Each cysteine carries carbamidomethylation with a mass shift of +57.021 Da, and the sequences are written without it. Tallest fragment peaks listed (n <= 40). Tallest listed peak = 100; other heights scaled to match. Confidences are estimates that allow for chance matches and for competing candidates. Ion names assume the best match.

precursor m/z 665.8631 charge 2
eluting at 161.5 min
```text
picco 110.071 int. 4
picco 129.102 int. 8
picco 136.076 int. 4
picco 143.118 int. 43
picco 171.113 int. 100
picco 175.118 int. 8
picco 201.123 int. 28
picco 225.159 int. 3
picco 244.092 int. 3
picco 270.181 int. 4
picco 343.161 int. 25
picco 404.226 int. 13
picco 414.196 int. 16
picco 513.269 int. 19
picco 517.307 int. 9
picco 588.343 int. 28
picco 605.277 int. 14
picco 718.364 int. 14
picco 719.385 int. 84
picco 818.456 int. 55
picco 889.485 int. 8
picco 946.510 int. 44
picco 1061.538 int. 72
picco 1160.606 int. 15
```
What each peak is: a2 = 143.118, b2 = 171.113, y1 = 175.118, DGA internal = 244.092, b3 = 270.181, AVDG internal = 343.161, y4 = 404.226, b6 = 513.269, y5 = 517.307, y6 = 588.343, y7 = 719.385, y8 = 818.456, y9 = 889.485, y10 = 946.510, y11 = 1061.538, y12 = 1160.606
Best hit: VAVDGAVMALASAR [99%]
Calculated mass: 1329.7075 Da; Matched intensity: 86%; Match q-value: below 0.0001; Source protein: Metallopeptidase (PP_2238, Q88KQ2); Position in protein: 148-161; Species: Pseudomonas putida; Measured neutral mass: 1329.712 Da; Order taken from the database: V1-A2, A11-A13

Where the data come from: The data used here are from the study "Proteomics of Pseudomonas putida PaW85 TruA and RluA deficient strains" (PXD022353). This sample is of Pseudomonas putida KT2440 origin. Conditions of this sample: strain: PaW85 (KT2440 isogenic); material: whole cells; genotype: rluA deletion; medium: M9 glucose + casamino acids; time: mid-log phase. Digestion: trypsin. Note that the instrument was LTQ Orbitrap XL.